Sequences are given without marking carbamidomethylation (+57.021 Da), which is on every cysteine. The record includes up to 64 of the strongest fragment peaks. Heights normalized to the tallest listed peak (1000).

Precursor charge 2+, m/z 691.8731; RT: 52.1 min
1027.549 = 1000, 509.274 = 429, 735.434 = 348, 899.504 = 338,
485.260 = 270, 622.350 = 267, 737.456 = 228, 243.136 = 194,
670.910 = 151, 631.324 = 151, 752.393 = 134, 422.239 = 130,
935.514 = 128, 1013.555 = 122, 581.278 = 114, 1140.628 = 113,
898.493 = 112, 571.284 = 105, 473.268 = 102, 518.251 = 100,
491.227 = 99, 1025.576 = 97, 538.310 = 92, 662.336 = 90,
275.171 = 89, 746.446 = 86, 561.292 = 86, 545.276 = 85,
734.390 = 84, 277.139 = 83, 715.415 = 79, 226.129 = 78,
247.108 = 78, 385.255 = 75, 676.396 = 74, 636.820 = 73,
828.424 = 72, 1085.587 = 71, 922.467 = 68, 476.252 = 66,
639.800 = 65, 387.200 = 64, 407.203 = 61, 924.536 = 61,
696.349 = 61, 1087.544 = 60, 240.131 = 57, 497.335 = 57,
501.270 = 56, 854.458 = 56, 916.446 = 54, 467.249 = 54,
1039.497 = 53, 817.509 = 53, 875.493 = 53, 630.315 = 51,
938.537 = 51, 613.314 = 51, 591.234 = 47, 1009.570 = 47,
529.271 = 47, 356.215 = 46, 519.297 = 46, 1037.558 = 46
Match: ELIEYLISFQK (prob. 90%)
Modified residues: none
Molecular formula: C66H103N13O19
Theoretical neutral mass: 1381.7493 Da
Precursor mass error: -12.8 ppm
Share of listed intensity explained: 43%
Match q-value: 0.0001
Organism: Flavobacterium johnsoniae
Residues the ladder does not order: E1-L2, Q10-K11
Peak assignments: 275.171 [y2], 422.239 [y3], 509.274 [y4], 622.350 [y5], 735.434 [y6], 898.493 [y7], 1027.549 [y8], 1140.628 [y9], 243.136 [b2], 356.215 [b3], 485.260 [b4], 467.249 [b4-H2O], 630.315 [b5-H2O], 476.252 [int ISFQ]

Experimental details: Taxonomy: Flavobacterium johnsoniae. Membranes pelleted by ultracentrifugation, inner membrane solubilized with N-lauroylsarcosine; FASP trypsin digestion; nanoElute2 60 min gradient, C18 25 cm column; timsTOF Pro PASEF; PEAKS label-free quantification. Protease used: trypsin. Data were collected on timsTOF Pro.